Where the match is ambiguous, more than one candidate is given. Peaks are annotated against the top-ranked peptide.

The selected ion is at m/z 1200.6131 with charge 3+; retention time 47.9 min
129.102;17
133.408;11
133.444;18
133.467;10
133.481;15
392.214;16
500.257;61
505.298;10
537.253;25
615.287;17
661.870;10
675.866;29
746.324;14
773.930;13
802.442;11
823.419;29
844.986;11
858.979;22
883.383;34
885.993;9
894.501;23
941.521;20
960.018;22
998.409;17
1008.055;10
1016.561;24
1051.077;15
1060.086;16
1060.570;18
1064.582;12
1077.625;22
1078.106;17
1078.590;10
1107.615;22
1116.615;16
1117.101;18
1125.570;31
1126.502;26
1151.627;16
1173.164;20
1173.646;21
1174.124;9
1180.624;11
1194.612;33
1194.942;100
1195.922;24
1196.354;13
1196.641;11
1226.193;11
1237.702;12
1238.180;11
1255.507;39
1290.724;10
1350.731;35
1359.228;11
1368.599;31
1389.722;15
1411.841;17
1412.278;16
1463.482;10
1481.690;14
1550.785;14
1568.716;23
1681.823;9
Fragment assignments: y5 = 500.257 | y6 +D = 615.287 | y7 +M = 746.324 | y8 +H = 883.383 | y9 +D = 998.409 | y11 +EQ = 1255.507 | y12 +I = 1368.599 | y13 +L = 1481.690 | y14 +S = 1568.716 | y15 +L = 1681.823 | y21^2 = 1125.570 | b4 = 537.253 | b7 +ASK = 823.419 | b10 +PLF = 1180.624 | b12 +GL = 1350.731 | b12^2 = 675.866 | b14^2 +PV = 773.930 | b15^2 +G = 802.442 | b16^2 +I = 858.979 | b17^2 +A = 894.501 | b18^2 +M = 960.018 | b19^2 +L = 1016.561 | b20^2 +S = 1060.086 | b21^2 +L = 1116.615 | b22^2 +I = 1173.164 | b23^2 +E = 1237.702 | b25^2 +QD = 1359.228 | b28^2 +HMD = 1550.785 | b17-NH3^2 = 885.993 | b19-NH3^2 = 1008.055 | b20-H2O^2 = 1051.077 | b21-H2O^2 = 1107.615 | prec-H2O^3 = 1194.612 | prec-NH3^3 = 1194.942
Plausible peptides:
  QRHDASKPLFGLPVGIAMLSLIEQDHMDGGPNR (high, 98%)
Mods: none
Precursor error: +1.0 ppm
Bonds covered: 19 of 32
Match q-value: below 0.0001
Organism: Akkermansia muciniphila
Observed mass: 3598.817 Da
Order taken from the database: Q1-D4, A5-K7, P8-F10, G11-L12, P13-V14, G29-R33

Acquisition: Source organism: Akkermansia muciniphila ATCC BAA-835. Experimental condition: strain: MucT (ATCC BAA-835); material: cells; medium: basal medium; treatment: vehicle control; time: 12 h. enzyme=trypsin. Spectra from Orbitrap Exploris 480, fragmentation method HCD.